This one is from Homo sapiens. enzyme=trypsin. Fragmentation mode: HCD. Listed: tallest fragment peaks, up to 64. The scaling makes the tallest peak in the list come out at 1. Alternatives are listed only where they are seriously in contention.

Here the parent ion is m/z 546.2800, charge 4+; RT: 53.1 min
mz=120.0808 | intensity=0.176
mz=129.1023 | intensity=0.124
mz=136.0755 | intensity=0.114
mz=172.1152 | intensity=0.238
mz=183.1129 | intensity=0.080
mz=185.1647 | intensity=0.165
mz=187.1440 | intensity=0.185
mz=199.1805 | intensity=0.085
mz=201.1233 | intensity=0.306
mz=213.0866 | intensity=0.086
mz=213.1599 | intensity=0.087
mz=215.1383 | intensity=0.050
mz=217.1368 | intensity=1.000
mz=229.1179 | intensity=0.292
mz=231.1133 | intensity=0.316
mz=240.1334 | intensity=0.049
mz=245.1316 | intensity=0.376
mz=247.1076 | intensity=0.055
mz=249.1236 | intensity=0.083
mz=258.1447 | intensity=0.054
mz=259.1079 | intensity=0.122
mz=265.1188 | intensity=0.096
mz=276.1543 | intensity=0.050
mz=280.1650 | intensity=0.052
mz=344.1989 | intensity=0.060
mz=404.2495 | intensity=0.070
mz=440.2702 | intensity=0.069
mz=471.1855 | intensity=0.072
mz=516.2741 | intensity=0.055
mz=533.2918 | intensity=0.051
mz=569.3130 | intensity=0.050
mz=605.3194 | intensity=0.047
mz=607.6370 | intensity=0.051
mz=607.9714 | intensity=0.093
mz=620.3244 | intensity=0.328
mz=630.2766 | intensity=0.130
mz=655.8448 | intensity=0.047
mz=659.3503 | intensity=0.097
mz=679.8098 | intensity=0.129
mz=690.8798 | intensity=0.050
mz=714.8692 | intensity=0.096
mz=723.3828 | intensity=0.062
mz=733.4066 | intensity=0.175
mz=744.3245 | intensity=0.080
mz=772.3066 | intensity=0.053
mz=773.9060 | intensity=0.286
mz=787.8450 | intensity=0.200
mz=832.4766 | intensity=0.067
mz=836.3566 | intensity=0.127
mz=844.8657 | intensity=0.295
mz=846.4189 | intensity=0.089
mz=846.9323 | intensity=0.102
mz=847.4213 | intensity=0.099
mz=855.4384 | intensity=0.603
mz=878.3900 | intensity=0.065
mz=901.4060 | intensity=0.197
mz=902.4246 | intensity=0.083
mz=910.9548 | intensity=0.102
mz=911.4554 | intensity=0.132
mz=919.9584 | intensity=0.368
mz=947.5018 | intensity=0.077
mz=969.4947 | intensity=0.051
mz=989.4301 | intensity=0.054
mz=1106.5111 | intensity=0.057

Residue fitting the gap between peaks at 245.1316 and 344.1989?
The residue mass of valine (V) is 99.0684, which matches the gap of 99.0673.

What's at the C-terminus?
Lysine, symbol K.

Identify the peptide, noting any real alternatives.
MLVEYTQNQKDVLSEKEK
Assignment confidence: 99%

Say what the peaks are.
129.1023 y1-H2O
136.0755 immonium Y
183.1129 internal-LS-H2O
185.1647 internal-LV-CO
201.1233 internal-LS
213.1599 internal-LV
217.1368 a2
229.1179 internal-VE
245.1316 b2
247.1076 internal-YT-H2O
258.1447 y2-H2O
265.1188 internal-YT
276.1543 y2
344.1989 b3
404.2495 y3
516.2741 y13+++
533.2918 y4
620.3244 y5
659.3503 y11++
714.8692 y12-NH3++
723.3828 y12++
733.4066 y6
773.9060 y13++
832.4766 y7
846.9323 y14-NH3++
855.4384 y14++
910.9548 y15-H2O++
911.4554 y15-H2O++ iso1
919.9584 y15++
947.5018 y8
969.4947 y16++

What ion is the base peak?
Identity of m/z 217.1368: a2 - the first 2 residues (ML), charge 1+, minus CO.